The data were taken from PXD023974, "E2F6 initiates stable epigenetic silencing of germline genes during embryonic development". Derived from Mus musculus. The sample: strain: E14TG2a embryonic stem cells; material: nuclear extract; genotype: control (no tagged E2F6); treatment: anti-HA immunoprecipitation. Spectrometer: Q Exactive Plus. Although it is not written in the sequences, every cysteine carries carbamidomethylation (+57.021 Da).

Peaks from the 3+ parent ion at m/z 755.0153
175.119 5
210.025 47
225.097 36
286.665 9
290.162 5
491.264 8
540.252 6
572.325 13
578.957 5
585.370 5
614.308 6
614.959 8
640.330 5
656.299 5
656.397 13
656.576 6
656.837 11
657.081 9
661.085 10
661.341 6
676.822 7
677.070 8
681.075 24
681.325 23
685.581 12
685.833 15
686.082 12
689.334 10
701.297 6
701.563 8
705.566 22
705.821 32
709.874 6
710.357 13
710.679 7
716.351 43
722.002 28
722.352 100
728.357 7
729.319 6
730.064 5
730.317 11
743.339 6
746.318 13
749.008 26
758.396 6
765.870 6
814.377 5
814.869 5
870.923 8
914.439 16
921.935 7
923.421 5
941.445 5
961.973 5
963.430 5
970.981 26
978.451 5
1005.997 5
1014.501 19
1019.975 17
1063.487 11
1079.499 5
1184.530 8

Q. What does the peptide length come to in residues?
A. The peptide is 21 residues long.

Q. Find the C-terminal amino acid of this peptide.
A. Arginine (R)

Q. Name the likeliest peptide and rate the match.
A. HSLSGSSPGMKDTPQT(+79.97)PSRGR [high] / HSLSGSSPGMKDT(+79.97)PQTPSRGR [very low]

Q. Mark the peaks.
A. 722.352 precursor-H3PO4+++ | 225.097 b2 | 970.981 y19-H3PO4++ | 749.008 precursor-H2O+++ | 1014.501 y20-H3PO4++ | 1019.975 y19++ | 914.439 y18-H3PO4++ | 572.325 y5 | 1063.487 y20++ | 286.665 y5++ | 491.264 y9-H3PO4++ | 1184.530 b12 | 870.923 y17-H3PO4++ | 540.252 y9++ | 175.119 y1 | 963.430 y18++ | 656.299 b7 | 1079.499 y9 | 978.451 y8

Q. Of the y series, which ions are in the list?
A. y1, y5, y8, y9, y18, y19 and y20.